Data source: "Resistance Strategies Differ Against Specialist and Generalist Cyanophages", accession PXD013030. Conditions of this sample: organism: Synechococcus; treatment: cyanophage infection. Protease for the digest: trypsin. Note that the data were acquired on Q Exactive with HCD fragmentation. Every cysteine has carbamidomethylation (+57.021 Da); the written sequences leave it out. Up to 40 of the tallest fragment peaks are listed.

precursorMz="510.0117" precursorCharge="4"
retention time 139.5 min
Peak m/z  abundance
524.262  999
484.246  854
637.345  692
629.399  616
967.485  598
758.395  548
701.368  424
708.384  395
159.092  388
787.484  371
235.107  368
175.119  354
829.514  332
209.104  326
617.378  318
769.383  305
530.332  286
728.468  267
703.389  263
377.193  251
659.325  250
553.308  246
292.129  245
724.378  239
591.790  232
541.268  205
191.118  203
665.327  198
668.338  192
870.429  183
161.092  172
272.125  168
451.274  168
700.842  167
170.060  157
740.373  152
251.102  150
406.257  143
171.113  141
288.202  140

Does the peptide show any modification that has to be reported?
Yes, it has deamidation on N14.

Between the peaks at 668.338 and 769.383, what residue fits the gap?
The spacing comes out at 101.045. That corresponds to threonine (T), residue mass 101.048.

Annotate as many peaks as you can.
175.119 (y1 +R), 553.308 (y4 +SYK), 668.338 (y5 +N(deam)), 769.383 (y6 +T), 870.429 (y7 +T), 967.485 (y8 +P), 484.246 (y8²⁺), 541.268 (y9²⁺ +N), 591.790 (y10²⁺ +T), 665.327 (y11²⁺ +F), 700.842 (y12²⁺ +A), 209.104 (b2 +HA), 377.193 (b4 +PA), 524.262 (b5 +F), 637.345 (b6 +L), 708.384 (b7 +A), 251.102 (internal SY)

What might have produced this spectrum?
1. HAPAFLAFTNPTTN(deam)SYKR	0.99

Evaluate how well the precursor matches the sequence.
Calculated m/z 510.0102 implies an error of +3.0 ppm.

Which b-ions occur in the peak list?
b2, b4, b5, b6 and b7.

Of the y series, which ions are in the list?
y1, y4, y5, y6, y7, y8, y9, y10, y11 and y12.

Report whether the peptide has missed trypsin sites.
Uncut after K17; total 1.